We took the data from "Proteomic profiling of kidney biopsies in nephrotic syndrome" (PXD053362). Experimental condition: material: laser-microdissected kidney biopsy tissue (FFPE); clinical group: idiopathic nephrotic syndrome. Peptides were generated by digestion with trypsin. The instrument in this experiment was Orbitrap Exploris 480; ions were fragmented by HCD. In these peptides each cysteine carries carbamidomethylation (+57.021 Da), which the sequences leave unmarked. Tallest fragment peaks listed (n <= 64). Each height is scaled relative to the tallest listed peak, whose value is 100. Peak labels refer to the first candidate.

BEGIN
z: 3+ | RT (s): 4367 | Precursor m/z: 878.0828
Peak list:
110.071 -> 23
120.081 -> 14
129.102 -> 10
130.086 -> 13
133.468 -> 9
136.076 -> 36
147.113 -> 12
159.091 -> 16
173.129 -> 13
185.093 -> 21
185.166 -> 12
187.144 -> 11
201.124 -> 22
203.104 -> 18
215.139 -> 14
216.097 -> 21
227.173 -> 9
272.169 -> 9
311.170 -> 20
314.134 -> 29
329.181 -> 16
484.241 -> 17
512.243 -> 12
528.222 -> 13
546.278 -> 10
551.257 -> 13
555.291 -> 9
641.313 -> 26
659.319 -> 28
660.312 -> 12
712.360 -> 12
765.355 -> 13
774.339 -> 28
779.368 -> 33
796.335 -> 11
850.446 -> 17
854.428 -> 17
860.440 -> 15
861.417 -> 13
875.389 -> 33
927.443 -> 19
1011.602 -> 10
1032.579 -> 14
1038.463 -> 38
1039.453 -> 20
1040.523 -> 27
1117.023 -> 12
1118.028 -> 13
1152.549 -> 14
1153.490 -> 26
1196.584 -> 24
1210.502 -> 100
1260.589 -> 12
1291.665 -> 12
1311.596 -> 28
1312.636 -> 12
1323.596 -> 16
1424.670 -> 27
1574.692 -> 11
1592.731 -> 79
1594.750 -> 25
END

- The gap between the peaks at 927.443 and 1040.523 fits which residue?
  Peak-to-peak difference 113.080; matches leucine or isoleucine (L/I), residue mass 113.084.

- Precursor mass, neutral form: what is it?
  Take the m/z, subtract 1.00728, multiply what remains by 3, and you get 2631.227 Da.

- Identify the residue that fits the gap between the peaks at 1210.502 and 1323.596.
  gap=113.094; residue=leucine or isoleucine (L/I); residue mass=113.084

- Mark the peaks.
  512.243 is y4; 659.319 is y5 +F; 774.339 is y6 +D; 875.389 is y7 +T; 1038.463 is y8 +Y; 1153.490 is y9 +D; 1210.502 is y10 +G; 1323.596 is y11 +I; 1592.731 is y14 +PAT; 1117.023 is y20^2; 1152.549 is y21^2 +A; 201.124 is b2 +IS; 329.181 is b3 +Q; 927.443 is b9; 1040.523 is b10 +L; 1574.692 is y14-H2O; 311.170 is b3-H2O; 641.313 is b7-H2O; 1291.665 is b13-H2O; 173.129 is a2; 187.144 is int. TI-CO; 215.139 is int. TI; 216.097 is int. SQ; 110.071 is immonium H; 120.081 is immonium F; 136.076 is immonium Y

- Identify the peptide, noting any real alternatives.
  ISQASATMHLPATIGDYTDFYSSR [confident, 99%]